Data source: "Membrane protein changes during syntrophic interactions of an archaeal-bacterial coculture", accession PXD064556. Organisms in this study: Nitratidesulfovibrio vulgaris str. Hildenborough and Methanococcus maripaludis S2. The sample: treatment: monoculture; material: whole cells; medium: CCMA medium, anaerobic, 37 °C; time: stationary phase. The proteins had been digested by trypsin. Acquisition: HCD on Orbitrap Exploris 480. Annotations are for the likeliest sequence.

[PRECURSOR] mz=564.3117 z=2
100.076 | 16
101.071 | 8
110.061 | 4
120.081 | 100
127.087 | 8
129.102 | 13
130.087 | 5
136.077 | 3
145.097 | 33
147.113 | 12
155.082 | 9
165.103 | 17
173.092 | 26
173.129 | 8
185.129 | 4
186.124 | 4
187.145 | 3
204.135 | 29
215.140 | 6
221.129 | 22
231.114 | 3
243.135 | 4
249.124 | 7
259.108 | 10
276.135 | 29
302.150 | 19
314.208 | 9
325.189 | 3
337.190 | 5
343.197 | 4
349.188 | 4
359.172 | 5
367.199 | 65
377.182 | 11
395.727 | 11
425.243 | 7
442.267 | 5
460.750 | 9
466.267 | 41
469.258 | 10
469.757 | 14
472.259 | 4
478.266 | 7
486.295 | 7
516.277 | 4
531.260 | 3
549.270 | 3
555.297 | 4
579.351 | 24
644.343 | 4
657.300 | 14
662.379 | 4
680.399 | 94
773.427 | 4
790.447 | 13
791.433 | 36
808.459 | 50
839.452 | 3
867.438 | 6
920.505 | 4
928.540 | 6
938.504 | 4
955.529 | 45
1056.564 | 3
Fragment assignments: {"120.081": "Imm-F", "680.399": "y6", "367.199": "y3", "808.459": "y7", "955.529": "y8", "466.267": "y4", "791.433": "y7-NH3", "145.097": "a2", "276.135": "int(FQ)", "204.135": "y2", "173.092": "b2", "579.351": "y5", "221.129": "int(TF-CO)", "302.150": "b3-H2O", "469.757": "y8-NH3++", "790.447": "y7-H2O", "129.102": "y1-H2O", "147.113": "y1", "395.727": "y7-H2O++", "377.182": "int(TFQ)", "469.258": "y8-H2O++", "314.208": "int(TIV)", "155.082": "b2-H2O", "101.071": "Imm-Q", "249.124": "int(TF)", "478.266": "y8++", "215.140": "int(TI)", "442.267": "int(QTIV)", "359.172": "int(TFQ-H2O)", "130.087": "y1-NH3", "644.343": "b6-H2O", "343.197": "int(QTI)", "186.124": "y2-H2O", "938.504": "y8-NH3", "349.188": "y3-H2O", "549.270": "b5", "531.260": "b5-H2O", "136.077": "Imm-Y", "325.189": "int(QTI-H2O)", "231.114": "int(TF-H2O)", "187.145": "int(TI-CO)"}
Putative peptide: ATFQTIVYGK, secure
Modified residues: none
Formula: C53H82N12O15
Monoisotopic mass: 1126.6023 Da
Bond coverage: 8 of 9
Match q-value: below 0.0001